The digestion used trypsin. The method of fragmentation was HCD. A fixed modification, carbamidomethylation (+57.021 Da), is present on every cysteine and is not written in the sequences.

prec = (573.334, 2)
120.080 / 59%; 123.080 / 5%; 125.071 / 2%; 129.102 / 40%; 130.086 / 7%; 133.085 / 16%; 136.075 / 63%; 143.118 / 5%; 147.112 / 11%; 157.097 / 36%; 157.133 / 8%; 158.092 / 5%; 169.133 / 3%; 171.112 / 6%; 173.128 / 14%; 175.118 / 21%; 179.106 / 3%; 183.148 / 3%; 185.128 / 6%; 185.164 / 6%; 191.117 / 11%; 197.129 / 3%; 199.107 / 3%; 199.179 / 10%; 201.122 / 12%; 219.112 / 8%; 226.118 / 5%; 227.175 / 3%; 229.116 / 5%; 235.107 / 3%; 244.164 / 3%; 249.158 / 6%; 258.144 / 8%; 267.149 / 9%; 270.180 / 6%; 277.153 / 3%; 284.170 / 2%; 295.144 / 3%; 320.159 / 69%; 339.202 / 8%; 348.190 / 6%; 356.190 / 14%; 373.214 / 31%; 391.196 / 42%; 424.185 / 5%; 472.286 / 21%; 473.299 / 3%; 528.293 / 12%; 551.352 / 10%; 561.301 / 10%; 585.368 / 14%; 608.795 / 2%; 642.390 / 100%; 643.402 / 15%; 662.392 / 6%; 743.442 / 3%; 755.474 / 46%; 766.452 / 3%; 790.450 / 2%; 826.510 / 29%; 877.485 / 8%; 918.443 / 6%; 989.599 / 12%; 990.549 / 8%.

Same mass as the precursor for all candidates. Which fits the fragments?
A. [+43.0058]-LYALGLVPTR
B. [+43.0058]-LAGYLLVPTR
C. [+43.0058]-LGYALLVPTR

Pick A, [+43.0058]-LYALGLVPTR. The matched b and y ions number 11 for A, 6 for B and 6 for C.

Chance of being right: 0.99
Ions assigned: a1+ (129.102), imm(Y) (136.075), internal LG-CO (143.118), b1+ (157.097), internal AL-CO (157.133), y1-NH3+ (158.092), internal VP-CO (169.133), internal LG (171.112), y1+ (175.118), internal AL (185.128), internal VP (197.129), internal PT (199.107), internal YA (235.107), internal GLV (270.180), b2+ (320.159), internal YAL (348.190), y3-NH3+ (356.190), y3+ (373.214), b3+ (391.196), y4+ (472.286), b5+ (561.301), y5+ (585.368), y6+ (642.390), y7+ (755.474), y8+ (826.510)